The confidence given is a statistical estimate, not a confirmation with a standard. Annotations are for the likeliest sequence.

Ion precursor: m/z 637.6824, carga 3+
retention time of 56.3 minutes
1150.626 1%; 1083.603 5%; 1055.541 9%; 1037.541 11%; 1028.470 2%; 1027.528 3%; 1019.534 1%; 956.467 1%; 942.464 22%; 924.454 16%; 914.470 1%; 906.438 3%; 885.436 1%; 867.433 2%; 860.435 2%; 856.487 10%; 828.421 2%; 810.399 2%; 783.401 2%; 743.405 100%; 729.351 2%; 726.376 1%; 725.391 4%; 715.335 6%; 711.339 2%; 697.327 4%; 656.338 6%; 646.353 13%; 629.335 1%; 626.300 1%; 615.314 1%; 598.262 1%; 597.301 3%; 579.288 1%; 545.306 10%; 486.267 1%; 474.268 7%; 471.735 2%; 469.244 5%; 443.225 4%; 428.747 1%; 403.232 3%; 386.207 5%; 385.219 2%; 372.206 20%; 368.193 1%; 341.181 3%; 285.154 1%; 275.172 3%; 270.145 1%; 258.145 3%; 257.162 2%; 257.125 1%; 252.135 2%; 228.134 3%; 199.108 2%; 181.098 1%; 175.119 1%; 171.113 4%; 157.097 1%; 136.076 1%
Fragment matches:
275.172	y2
403.232	y3
474.268	y4
545.306	y5
646.353	y6
743.405	y7
372.206	y7++
856.487	y8
428.747	y8++
1083.603	y11
157.097	b2
285.154	b4
386.207	b5
715.335	b10
828.421	b11
885.436	b12
942.464	b13
1055.541	b14
257.162	y2-H2O
258.145	y2-NH3
385.219	y3-H2O
725.391	y7-H2O
726.376	y7-NH3
368.193	b5-H2O
697.327	b10-H2O
810.399	b11-H2O
867.433	b12-H2O
924.454	b13-H2O
1037.541	b14-H2O
1150.626	b15-H2O
914.470	a13
171.113	int. LG
181.098	int. PT-H2O
199.108	int. PT
228.134	int. LGG
252.135	int. PTA-H2O
257.125	int. QQ
270.145	int. PTA
341.181	int. PTAA
597.301	int. PTAAQQ
What it could be:
* VGGATSGGGALGGLLPTAAQQK - 99%
Mods: none | Formula: C81H139N25O28 | Mass error: +1.7 ppm | Intensity explained: 87% | Bond coverage: 14 of 21 | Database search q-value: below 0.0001 | From protein: F-box domain-containing protein (SMACR_02533, A0A8S8ZLJ6) | Location: 213-234 | Species: Sordaria macrospora | Residues whose order the peaks leave open: V1-G2, G3-A4, S6-A10, Q21-K22

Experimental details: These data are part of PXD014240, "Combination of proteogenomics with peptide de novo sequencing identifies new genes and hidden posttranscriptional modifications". Source organism: Sordaria macrospora. Recorded for this sample: strain: R19027 (wild type); genotype: wild type; genome: PRJNA391581; material: mycelium; time: 7 days; medium: BMM liquid medium; method: trypsin digestion, pH 8. The protein sample was treated with trypsin for digestion.